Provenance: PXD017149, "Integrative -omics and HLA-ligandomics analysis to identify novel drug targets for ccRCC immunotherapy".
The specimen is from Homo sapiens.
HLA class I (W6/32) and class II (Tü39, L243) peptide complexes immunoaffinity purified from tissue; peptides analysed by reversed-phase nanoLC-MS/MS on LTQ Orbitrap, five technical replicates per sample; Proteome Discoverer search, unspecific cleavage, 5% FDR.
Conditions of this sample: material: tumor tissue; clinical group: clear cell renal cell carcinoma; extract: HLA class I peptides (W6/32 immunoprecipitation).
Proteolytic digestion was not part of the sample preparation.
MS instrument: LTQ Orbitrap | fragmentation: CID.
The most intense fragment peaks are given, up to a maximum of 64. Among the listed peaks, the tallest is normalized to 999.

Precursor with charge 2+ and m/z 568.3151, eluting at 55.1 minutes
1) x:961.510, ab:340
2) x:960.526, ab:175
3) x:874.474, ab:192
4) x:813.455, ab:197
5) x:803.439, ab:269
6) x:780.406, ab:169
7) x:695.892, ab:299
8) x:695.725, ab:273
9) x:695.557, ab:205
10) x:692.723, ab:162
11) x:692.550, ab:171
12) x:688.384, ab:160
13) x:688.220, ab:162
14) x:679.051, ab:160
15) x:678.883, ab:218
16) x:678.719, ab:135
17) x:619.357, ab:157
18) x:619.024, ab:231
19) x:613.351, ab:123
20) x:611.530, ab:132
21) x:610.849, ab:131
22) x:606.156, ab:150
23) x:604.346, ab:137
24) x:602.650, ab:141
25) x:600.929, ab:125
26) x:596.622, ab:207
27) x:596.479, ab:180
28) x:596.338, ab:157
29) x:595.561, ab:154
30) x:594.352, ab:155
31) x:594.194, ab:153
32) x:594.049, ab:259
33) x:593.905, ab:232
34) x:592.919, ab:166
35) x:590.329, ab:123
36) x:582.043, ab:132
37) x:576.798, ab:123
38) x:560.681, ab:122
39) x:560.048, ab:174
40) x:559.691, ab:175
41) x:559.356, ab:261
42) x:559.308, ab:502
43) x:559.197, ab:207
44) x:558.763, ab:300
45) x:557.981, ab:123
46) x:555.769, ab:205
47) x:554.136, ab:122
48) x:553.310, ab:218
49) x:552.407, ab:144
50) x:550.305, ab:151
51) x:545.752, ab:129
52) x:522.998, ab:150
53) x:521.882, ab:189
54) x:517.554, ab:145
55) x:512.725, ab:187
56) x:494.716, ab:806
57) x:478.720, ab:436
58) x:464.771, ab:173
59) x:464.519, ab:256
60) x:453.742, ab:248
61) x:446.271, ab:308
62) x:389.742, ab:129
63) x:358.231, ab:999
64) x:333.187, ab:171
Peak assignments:
| m/z | ion |
|---|---|
| 333.187 | y3 +ASR |
| 446.271 | y4 +L |
| 559.356 | y5 +I |
| 358.231 | y6++ +R |
| 803.439 | b7 |
| 874.474 | b8 +A |
| 961.510 | b9 +S |
| 813.455 | y7-NH3 |
| 960.526 | y8-NH3 |
| 559.308 | precursor-H2O++ |
Candidate: SAFDRILASR
Certainty: near certain
Precursor mass error: +1.0 ppm
Intensity explained: 25%
Cleavages seen: 6 of 9
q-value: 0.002
Protein's organism: Homo sapiens
Neutral mass: 1134.616 Da
Order taken from the database: S1-D4